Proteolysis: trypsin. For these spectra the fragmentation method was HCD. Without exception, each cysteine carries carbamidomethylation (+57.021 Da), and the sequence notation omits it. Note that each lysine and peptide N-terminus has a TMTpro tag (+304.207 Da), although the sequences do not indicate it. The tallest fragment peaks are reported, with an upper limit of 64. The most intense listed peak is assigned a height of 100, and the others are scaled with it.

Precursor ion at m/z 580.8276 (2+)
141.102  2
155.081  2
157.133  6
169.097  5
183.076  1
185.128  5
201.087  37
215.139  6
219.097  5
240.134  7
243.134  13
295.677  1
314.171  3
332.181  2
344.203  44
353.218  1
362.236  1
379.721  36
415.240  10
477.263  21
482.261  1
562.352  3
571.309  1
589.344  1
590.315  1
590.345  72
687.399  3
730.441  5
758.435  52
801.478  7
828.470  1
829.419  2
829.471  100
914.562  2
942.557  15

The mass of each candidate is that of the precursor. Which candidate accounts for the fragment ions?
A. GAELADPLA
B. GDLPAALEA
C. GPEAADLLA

Option B: GDLPAALEA.

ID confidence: secure
Ion assignments: 829.471: b6, 590.345: b3, 758.435: b5, 201.087: y2-H2O, 477.263: b2, 942.557: b7, 243.134: int. LE, 240.134: int. PAA, 801.478: a6, 215.139: int. LE-CO, 157.133: int. AL-CO, 219.097: y2, 169.097: int. PA, 730.441: a5, 185.128: int. AL, 687.399: b4, 562.352: a3, 314.171: y3-H2O, 332.181: y3, 914.562: a7, 141.102: int. PA-CO, 482.261: int. PAALE, 353.218: int. LPAA, 571.309: y6, 362.236: b1